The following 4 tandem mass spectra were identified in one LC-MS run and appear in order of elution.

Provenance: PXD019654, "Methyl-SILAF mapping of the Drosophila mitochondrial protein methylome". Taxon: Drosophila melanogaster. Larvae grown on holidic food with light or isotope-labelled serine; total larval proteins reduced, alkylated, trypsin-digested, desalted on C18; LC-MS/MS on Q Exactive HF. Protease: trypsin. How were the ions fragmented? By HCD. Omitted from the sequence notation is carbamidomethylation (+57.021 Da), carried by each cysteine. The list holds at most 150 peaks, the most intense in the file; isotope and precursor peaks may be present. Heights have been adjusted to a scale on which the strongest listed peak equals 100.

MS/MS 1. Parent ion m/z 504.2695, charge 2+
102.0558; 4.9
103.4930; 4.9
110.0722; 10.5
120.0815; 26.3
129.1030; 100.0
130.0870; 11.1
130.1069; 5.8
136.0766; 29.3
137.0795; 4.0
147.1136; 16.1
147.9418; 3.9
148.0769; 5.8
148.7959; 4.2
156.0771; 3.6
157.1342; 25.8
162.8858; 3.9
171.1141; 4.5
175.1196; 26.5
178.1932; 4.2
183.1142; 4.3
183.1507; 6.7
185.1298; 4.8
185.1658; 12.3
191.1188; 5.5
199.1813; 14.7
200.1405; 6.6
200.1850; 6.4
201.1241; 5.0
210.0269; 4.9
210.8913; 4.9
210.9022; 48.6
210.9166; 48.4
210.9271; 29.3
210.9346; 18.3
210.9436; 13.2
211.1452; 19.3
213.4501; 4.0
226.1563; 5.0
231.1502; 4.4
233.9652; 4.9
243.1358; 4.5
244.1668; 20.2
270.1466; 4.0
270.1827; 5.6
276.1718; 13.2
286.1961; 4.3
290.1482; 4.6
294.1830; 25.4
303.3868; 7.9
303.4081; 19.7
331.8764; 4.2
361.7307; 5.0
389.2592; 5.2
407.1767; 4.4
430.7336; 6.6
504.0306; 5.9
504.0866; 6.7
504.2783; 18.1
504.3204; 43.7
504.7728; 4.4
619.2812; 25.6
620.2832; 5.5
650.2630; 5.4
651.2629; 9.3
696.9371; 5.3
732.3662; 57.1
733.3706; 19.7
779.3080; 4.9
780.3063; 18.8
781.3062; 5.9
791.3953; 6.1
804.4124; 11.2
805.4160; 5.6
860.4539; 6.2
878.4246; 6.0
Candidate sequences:
#1 FKLNNTDR (0.95)
Chemical formula: C43H70N14O14
Theoretical neutral mass: 1006.5196 Da
Intensity explained: 20%
Precursor neutral mass: 1006.524 Da
Identified fragments: 175.1196 y1 | 290.1482 y2 | 619.2812 y5 | 732.3662 y6 | 860.4539 y7 | 430.7336 y7++ | 276.1718 b2 | 389.2592 b3 | 120.0815 imm(F) | 620.2832 y5 M+1 | 733.3706 y6 M+1

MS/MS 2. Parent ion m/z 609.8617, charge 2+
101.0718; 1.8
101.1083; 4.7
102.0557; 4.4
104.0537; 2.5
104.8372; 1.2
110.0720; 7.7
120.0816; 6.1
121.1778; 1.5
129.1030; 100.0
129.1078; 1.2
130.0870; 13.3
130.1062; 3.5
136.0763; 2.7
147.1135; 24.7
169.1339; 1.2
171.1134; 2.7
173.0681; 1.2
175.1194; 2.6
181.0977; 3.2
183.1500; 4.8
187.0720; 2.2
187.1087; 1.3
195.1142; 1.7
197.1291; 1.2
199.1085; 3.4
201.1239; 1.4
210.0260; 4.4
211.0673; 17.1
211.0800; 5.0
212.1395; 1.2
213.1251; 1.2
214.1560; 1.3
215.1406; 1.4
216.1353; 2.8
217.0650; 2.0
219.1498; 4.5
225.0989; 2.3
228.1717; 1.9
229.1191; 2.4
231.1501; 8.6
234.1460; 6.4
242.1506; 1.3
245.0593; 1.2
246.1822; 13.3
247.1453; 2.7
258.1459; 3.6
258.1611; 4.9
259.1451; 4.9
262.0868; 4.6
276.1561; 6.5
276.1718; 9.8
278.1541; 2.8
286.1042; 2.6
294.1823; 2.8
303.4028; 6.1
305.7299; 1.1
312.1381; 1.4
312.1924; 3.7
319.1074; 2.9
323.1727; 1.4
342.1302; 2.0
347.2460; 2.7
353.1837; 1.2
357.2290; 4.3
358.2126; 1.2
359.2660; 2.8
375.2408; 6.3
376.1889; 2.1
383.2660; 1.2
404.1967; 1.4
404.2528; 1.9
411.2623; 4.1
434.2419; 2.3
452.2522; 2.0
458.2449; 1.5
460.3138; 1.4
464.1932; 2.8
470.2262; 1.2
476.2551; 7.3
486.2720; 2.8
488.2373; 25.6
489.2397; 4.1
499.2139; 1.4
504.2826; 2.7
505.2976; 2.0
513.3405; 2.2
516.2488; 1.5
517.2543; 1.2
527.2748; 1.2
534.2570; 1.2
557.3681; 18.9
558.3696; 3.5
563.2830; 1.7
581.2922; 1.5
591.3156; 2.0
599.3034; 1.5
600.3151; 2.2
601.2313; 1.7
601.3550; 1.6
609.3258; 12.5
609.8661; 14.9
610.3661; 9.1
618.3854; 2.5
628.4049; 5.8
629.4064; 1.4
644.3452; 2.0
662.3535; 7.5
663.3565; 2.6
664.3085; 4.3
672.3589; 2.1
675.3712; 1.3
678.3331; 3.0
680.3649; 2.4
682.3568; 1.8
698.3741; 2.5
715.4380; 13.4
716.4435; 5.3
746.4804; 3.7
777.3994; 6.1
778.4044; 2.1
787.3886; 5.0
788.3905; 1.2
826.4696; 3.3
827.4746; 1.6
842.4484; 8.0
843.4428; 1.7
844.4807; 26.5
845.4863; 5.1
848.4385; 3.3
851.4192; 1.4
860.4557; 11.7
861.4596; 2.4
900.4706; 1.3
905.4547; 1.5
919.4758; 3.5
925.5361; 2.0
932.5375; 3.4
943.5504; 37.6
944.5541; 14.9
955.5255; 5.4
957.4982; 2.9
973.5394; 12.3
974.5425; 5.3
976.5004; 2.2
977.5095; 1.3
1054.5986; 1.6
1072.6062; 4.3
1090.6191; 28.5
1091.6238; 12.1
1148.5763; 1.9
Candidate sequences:
#1 KFVESAPTIVK (0.99)
Chemical formula: C57H95N13O16
Theoretical neutral mass: 1217.7020 Da
Intensity explained: 63%
Protein: GM03767p (mRpL12, Q9VSR5)
Precursor neutral mass: 1217.709 Da
Identified fragments: 147.1135 y1 | 246.1822 y2 | 359.2660 y3 | 460.3138 y4 | 557.3681 y5 | 628.4049 y6 | 715.4380 y7 | 844.4807 y8 | 943.5504 y9 | 1090.6191 y10 | 276.1718 b2 | 375.2408 b3 | 504.2826 b4 | 591.3156 b5 | 662.3535 b6 | 860.4557 b8 | 973.5394 b9 | 1072.6062 b10 | 129.1030 y1-H2O | 130.0870 y1-NH3 | 228.1717 y2-H2O | 826.4696 y8-H2O | 925.5361 y9-H2O | 258.1611 b2-H2O | 259.1451 b2-NH3 | 357.2290 b3-H2O | 358.2126 b3-NH3 | 486.2720 b4-H2O | 644.3452 b6-H2O | 842.4484 b8-H2O | 955.5255 b9-H2O | 1054.5986 b10-H2O | 101.1083 a1 | 347.2460 a3 | 171.1134 PT-CO internal | 181.0977 PT-H2O internal | 197.1291 TI-H2O internal | 199.1085 PT internal | 201.1239 VE-CO internal | 215.1406 TI internal | 219.1498 FV-CO internal | 229.1191 VE internal | 247.1453 FV internal | 294.1823 PTI-H2O internal | 312.1924 PTI internal | 376.1889 FVE internal | 411.2623 PTIV internal | 102.0557 imm(E) | 120.0816 imm(F) | 130.1062 y1-H2O M+1 | 558.3696 y5 M+1 | 629.4064 y6 M+1 | 663.3565 b6 M+1 | 716.4435 y7 M+1 | 827.4746 y8-H2O M+1 | 845.4863 y8 M+1 | 861.4596 b8 M+1 | 944.5541 y9 M+1 | 974.5425 b9 M+1 | 1091.6238 y10 M+1
Likely also present: KTDVTHTQAAVAMPTMK, 3+, precursor 610.65. Ions: 278.1541 y2 | 476.2551 y4 | 678.3331 y6 | 682.3568 b6 | 777.3994 y7 | 848.4385 y8 | 919.4758 y9

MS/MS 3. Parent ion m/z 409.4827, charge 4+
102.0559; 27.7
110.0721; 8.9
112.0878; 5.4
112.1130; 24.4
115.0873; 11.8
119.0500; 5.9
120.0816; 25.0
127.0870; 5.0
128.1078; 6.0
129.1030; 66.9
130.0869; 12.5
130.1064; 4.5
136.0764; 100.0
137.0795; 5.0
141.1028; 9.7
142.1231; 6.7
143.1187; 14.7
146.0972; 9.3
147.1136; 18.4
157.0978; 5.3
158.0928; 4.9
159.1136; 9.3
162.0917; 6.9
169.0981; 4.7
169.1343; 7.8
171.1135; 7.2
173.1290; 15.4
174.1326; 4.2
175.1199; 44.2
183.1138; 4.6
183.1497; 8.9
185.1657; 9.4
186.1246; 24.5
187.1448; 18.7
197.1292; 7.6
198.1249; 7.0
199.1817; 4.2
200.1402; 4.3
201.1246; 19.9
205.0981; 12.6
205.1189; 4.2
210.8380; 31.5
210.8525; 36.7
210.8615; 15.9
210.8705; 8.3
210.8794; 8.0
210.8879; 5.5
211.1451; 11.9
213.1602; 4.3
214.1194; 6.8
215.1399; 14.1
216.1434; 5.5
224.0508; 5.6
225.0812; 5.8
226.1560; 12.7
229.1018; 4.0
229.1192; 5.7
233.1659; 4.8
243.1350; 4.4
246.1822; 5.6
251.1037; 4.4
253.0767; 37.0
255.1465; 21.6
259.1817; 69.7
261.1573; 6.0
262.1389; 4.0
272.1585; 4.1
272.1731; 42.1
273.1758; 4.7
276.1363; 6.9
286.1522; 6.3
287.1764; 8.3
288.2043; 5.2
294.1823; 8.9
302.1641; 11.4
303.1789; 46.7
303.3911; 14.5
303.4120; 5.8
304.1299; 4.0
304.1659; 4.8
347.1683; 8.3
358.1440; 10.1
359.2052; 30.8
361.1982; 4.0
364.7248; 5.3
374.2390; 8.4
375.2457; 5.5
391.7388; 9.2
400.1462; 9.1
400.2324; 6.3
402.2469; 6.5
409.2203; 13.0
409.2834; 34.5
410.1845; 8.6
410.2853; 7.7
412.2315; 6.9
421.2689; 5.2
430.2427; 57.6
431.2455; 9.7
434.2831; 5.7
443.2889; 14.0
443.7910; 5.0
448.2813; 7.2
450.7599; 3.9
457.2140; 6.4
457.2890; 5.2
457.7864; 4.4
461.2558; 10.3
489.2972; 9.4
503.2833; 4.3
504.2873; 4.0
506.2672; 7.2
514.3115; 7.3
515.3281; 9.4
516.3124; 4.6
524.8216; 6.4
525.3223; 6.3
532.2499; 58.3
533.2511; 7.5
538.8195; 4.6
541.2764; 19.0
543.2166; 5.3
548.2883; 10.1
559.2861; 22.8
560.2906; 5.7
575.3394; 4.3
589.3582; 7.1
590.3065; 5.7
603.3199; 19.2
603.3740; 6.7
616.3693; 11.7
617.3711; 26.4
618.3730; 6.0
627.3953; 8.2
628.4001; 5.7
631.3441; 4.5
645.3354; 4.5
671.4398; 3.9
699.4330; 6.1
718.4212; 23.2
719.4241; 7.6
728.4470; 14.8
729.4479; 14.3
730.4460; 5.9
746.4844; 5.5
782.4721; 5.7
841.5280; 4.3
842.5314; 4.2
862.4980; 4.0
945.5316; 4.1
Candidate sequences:
#1 RFGKPLTIYEASPR (0.99)
Chemical formula: C75H119N21O20
Theoretical neutral mass: 1633.8940 Da
Intensity explained: 27%
Protein: Protoporphyrinogen oxidase (Ppox, Q9U8D0)
Precursor neutral mass: 1633.902 Da
Identified fragments: 175.1199 y1 | 272.1731 y2 | 359.2052 y3 | 430.2427 y4 | 559.2861 y5 | 361.1982 b3 | 489.2972 b4 | 699.4330 b6 | 457.2890 b8++ | 538.8195 b9++ | 158.0928 y1-NH3 | 255.1465 y2-NH3 | 412.2315 y4-H2O | 541.2764 y5-H2O | 782.4721 b7-H2O | 391.7388 b7-H2O++ | 448.2813 b8-H2O++ | 671.4398 a6 | 102.0559 imm(E) | 112.0878 imm(R-NH3) | 120.0816 imm(F) | 136.0764 imm(Y) | 137.0795 imm(Y) M+1 | 273.1758 y2 M+1 | 431.2455 y4 M+1 | 457.7864 b8++ M+1 | 560.2906 y5 M+1

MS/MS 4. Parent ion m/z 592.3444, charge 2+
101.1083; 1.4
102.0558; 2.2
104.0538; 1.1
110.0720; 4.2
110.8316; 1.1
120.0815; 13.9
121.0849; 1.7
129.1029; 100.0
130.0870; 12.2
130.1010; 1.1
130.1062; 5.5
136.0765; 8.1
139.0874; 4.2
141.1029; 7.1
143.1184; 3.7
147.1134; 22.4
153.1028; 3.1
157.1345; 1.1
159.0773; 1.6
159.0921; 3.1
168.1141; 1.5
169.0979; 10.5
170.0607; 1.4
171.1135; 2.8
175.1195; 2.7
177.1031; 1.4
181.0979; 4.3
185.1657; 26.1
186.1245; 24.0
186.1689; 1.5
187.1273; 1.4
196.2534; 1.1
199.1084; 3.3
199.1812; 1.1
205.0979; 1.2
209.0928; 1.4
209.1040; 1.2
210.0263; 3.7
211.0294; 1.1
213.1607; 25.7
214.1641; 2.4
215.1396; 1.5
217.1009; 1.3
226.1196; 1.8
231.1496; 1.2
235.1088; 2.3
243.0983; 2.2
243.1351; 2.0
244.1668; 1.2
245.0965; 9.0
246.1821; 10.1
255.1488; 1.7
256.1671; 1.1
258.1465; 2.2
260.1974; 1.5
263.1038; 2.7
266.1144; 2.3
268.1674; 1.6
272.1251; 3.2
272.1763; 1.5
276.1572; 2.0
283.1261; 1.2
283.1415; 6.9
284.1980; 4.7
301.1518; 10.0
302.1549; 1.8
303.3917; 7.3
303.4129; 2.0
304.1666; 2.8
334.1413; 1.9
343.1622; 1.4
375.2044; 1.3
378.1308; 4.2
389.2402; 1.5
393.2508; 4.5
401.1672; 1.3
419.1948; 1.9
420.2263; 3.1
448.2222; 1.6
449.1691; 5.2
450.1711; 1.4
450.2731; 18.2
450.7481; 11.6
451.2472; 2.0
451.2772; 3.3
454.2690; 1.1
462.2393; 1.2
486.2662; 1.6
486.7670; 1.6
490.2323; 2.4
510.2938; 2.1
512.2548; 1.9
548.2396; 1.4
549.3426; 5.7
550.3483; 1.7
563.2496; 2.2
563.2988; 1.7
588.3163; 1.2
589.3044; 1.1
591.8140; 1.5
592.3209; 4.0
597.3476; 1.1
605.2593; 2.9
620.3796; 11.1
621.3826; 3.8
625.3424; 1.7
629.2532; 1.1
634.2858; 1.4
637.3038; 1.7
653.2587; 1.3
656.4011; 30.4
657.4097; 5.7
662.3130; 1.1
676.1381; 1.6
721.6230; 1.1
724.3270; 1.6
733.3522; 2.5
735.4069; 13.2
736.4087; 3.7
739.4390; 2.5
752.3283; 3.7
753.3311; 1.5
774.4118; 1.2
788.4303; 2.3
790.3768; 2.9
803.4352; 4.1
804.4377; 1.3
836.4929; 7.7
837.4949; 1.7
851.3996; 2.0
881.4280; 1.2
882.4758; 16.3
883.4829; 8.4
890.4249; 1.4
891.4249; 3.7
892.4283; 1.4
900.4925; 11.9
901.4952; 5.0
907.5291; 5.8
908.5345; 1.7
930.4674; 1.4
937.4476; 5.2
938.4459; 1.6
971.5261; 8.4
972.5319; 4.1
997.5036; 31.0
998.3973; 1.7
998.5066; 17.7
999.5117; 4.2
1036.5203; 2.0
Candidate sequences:
#1 IVAPM[+15.9949]PGILEK (0.99)
Chemical formula: C54H94N12O15S
Theoretical neutral mass: 1182.6682 Da
Intensity explained: 47%
Protein: GM14617p (Mccc1, Q9V9T5)
Precursor neutral mass: 1182.674 Da
Identified fragments: 147.1134 y1 | 276.1572 y2 | 389.2402 y3 | 656.4011 y6 | 803.4352 y7 | 900.4925 y8 | 450.7481 y8++ | 971.5261 y9 | 486.2662 y9++ | 213.1607 b2 | 284.1980 b3 | 625.3424 b6 | 129.1029 y1-H2O | 130.0870 y1-NH3 | 258.1465 y2-H2O | 739.4390 y7-CH4SO | 836.4929 y8-CH4SO | 882.4758 y8-H2O | 907.5291 y9-CH4SO | 454.2690 y9-CH4SO++ | 185.1657 a2 | 597.3476 a6 | 268.1674 VAP internal | 510.2938 PGILE internal | 512.2548 PM[+15.9949]PGI internal | 101.1083 imm(K) | 102.0558 imm(E) | 104.0538 imm(M) | 130.1062 y1-H2O M+1 | 186.1689 a2 M+1 | 214.1641 b2 M+1 | 451.2472 y8++ M+1 | 486.7670 y9++ M+1 | 657.4097 y6 M+1 | 804.4377 y7 M+1 | 837.4949 y8-CH4SO M+1 | 883.4829 y8-H2O M+1 | 901.4952 y8 M+1 | 908.5345 y9-CH4SO M+1 | 972.5319 y9 M+1